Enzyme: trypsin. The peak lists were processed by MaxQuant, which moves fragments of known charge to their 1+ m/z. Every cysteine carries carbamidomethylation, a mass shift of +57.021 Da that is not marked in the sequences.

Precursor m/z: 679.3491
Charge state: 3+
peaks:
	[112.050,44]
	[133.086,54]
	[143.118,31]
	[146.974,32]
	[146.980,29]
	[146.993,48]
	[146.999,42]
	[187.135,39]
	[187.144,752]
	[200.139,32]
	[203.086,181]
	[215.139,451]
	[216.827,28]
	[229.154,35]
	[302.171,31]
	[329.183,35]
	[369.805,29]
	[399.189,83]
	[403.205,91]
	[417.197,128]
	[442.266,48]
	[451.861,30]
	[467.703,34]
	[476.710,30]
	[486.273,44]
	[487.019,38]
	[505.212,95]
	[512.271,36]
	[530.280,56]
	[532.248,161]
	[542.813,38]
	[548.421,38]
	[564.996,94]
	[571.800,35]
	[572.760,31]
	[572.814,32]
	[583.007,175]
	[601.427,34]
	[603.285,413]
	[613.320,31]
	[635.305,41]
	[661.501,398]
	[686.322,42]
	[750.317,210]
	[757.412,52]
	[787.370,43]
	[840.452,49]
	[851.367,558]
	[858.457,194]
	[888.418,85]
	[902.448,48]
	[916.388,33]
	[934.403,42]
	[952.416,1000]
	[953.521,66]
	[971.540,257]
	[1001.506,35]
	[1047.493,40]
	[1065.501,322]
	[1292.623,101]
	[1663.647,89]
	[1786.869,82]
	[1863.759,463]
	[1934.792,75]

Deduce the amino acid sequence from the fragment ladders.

Neutral mass 2035.025 Da (precursor m/z 679.3491, 3+).

The y-ion series, read from the C-terminus, with a start of 19.018 (water plus a proton):
y 403.205: +384.187 = unidentified residues
y 532.248: +129.043 = E
y 603.285: +71.037 = A
y 750.317: +147.032 = M(+15.99)
y 851.367: +101.050 = T
y 952.416: +101.049 = T
y 1065.501: +113.085 = L/I
y 1292.623: +227.122 = a gap that could be A + R, or L/I + N, or Q + V
Final y -> MH+: 743.41 = unidentified residues

b ions, from the N-terminus, starting at a proton (1.007):
b2 215.139: +214.132 = a gap that could be L/I + T
b3 302.171: +87.032 = S
b4 417.197: +115.026 = D
b5 530.280: +113.083 = L/I
b 858.457: +328.177 = unidentified residues
b 971.540: +113.083 = L/I

Between the cleavages of b 530.280 and y 1292.623, by the precursor mass: 214.14 = a gap that could be L/I + T
Between the cleavages of b 858.457 and y 1292.623, by the precursor mass: 114.04 = N

Result: (214.132 Da)SDL(214.14 Da)NLLTTM(+15.99)AE(384.187 Da), incomplete where a mass is shown. Leu and Ile weigh the same, so both are written L.

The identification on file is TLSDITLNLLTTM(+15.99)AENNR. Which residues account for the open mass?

The gap of 214.132 is TL, calculated 214.132.
The gap of 214.14 is TL, calculated 214.132.
The gap of 384.187 is NNR, calculated 384.187.
Peptide mass: 2035.026 Da (calculated).

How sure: near certain
Matched peaks:
* 187.144 = a2
* 215.139 = b2
* 302.171 = b3
* 329.183 = TLN internal
* 399.189 = b4-H2O
* 403.205 = y3
* 417.197 = b4
* 442.266 = ITLN internal
* 467.703 = y8-H2O^2
* 476.710 = y8^2
* 512.271 = b5-H2O
* 530.280 = b5
* 532.248 = y4
* 603.285 = y5
* 613.320 = b6-H2O
* 686.322 = y6-CH4SO
* 750.317 = y6
* 787.370 = y7-CH4SO
* 840.452 = b8-H2O
* 851.367 = y7
* 858.457 = b8
* 888.418 = y8-CH4SO
* 902.448 = y16-H2O^2
* 934.403 = y8-H2O
* 952.416 = y8
* 953.521 = b9-H2O
* 971.540 = b9
* 1001.506 = y9-CH4SO
* 1047.493 = y9-H2O
* 1065.501 = y9
* 1292.623 = y11